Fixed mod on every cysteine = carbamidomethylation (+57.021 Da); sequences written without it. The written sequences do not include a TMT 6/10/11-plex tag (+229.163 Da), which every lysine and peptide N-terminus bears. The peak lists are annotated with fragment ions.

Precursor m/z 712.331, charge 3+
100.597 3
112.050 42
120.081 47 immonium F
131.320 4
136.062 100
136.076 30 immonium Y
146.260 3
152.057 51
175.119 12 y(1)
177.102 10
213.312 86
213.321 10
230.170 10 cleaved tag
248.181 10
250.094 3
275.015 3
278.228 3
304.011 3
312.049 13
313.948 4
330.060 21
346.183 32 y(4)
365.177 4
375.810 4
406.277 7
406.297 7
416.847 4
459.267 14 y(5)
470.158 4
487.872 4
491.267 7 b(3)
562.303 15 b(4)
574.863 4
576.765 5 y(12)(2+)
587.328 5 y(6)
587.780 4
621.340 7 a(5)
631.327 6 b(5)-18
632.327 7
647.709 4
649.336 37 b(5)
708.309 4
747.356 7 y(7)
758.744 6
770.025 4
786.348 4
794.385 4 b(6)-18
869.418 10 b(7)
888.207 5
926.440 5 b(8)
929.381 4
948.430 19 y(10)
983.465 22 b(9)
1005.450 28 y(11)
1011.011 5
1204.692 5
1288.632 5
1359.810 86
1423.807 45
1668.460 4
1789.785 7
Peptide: SSSASYGGGFGGGSCQLGGGR
Probability: 0.99
Modifications: only the fixed ones
Chemical formula: C84[13C]4H136N27[15N]O32S
Backbone bonds with an ion: 13 of 20
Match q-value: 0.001
From protein: Keratin, type I cytoskeletal 13 (KRT13, P13646)
Species: Homo sapiens
Precursor neutral mass: 2133.971 Da
Residues the ladder does not order: S1-S3, Y6-G7, G12-S14

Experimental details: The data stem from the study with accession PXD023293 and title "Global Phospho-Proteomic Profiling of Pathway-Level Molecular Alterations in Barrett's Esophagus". Source organism: Homo sapiens. Recorded for this sample: material: esophageal biopsy; multiplexed: Barrett's esophagus, paired adjacent normal and non-Barrett's control biopsies. Proteolysis: trypsin. Spectra were acquired on Q Exactive HF-X. Fragment peaks have been charge-reduced to 1+ wherever their charge could be determined.